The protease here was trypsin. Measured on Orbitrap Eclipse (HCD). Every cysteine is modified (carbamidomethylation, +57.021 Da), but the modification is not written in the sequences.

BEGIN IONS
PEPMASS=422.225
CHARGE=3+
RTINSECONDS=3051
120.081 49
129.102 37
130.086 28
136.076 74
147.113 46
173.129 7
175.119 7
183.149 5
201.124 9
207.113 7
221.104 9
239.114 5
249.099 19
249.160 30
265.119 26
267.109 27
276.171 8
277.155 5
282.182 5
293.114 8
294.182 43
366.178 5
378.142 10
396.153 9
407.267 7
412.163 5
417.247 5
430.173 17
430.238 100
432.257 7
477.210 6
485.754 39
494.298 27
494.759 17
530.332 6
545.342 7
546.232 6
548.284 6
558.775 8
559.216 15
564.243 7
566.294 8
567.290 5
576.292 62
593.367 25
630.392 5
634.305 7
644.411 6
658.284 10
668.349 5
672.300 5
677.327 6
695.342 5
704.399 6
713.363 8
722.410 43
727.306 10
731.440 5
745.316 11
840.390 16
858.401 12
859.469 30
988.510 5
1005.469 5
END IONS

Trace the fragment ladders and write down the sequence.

The precursor at m/z 422.225 with charge 3+ has a neutral mass of 1263.653 Da.

The y series goes from the C-terminus, and its starting value is water plus a proton (19.018):
y1 147.113: +128.095 = K
y2 294.182: +147.069 = F
y3 407.267: +113.085 = L/I
y4 494.298: +87.031 = S
y5 593.367: +99.069 = V
y6 722.410: +129.043 = E
y7 859.469: +137.059 = H
y8 988.510: +129.041 = E
Gap from the last y ion to MH+: 276.15 = a gap consistent with L/I + Y

b ladder (N-terminus first), start = proton (1.007):
b2 277.155: +276.148 = a gap consistent with L/I + Y
b 672.300: +395.145 = a gap, not read here
b 858.401: +186.101 = a gap consistent with S + V
Interval from the last b ion to the full peptide (MH+ less H2O): 388.25 = a gap, not read here

That gives <gap 276.148>EHEVSLFK; these steps do not settle the rest. L is written for L/I.

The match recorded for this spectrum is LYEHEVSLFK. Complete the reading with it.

276.148 Da is LY, whose residues add up to 276.147.
The peptide's calculated mass is 1263.650 Da.

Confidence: secure
What each peak is:
immonium F	120.081
y1-H2O	129.102
y1-NH3	130.086
immonium Y	136.076
y1	147.113
int. EH-CO	239.114
int. EH-H2O	249.099
a2	249.160
int. YE-CO	265.119
int. EH	267.109
y2-H2O	276.171
b2	277.155
int. YE	293.114
y2	294.182
int. HEV	366.178
int. EHE-H2O	378.142
int. EHE	396.153
y3	407.267
int. YEH-H2O	412.163
int. YEH	430.173
y7++	430.238
y8-H2O++	485.754
y4	494.298
y8++	494.759
int. YEHE	559.216
y9-H2O++	567.290
y9++	576.292
y5	593.367
b5	672.300
y6-H2O	704.399
y6	722.410
b7-H2O	840.390
b7	858.401
y7	859.469
y8	988.510
Another precursor seems to contribute: LSVIGSIR (2+, m/z 422.77): y1 175.119, b2 201.124, y4 432.257, y5 545.342, y6 644.411, y7 731.440